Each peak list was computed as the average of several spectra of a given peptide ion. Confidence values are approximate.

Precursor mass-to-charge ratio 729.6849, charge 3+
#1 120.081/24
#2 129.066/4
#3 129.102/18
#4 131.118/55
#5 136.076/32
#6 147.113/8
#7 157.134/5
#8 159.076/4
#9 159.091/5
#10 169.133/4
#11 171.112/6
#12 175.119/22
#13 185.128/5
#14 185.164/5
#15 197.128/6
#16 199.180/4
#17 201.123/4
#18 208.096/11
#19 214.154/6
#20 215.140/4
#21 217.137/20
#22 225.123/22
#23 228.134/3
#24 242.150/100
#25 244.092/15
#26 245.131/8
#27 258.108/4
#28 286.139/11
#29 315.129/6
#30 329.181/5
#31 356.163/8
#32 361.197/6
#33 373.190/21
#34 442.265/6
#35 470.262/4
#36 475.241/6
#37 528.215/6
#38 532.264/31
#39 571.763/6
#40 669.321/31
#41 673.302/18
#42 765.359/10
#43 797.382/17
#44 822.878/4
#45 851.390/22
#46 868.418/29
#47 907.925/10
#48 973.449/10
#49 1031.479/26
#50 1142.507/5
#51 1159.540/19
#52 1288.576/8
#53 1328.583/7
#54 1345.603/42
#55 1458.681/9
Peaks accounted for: 175.119 -> y1 +R; 361.197 -> y2 +W; 475.241 -> y3 +N; 532.264 -> y4 +G; 669.321 -> y5 +H; 797.382 -> y6 +Q; 868.418 -> y7 +A; 1031.479 -> y8 +Y; 1159.540 -> y9 +Q; 1288.576 -> y10 +E; 1345.603 -> y11 +G; 673.302 -> y11^2; 1458.681 -> y12 +L; 765.359 -> y13^2 +A; 822.878 -> y14^2 +D; 851.390 -> y15^2 +G; 907.925 -> y16^2 +L; 973.449 -> y17^2 +M; 242.150 -> b2 +LQ; 373.190 -> b3 +M; 1142.507 -> y9-17; 571.763 -> y9-17^2; 1328.583 -> y11-17; 225.123 -> b2-17; 356.163 -> b3-17; 214.154 -> a2; 157.134 -> internal-AL-28; 171.112 -> internal-LG; 185.128 -> internal-AL; 217.137 -> internal-ML-28; 244.092 -> internal-GDA; 245.131 -> internal-ML; 258.108 -> internal-EQ; 286.139 -> internal-LGD; 315.129 -> internal-GEQ; 136.076 -> imm(Y); 159.091 -> imm(W)
Peptide call: LQMLGDALGEQYAQHGNWR
Confidence: 99%
Alternative assignments: none found
Molecular formula: C95H143N29O29S
Cleavages seen: 17 of 18
Stretches of unproven order: L1-Q2

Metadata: The material is from Escherichia coli. MS2 fragmentation method: HCD.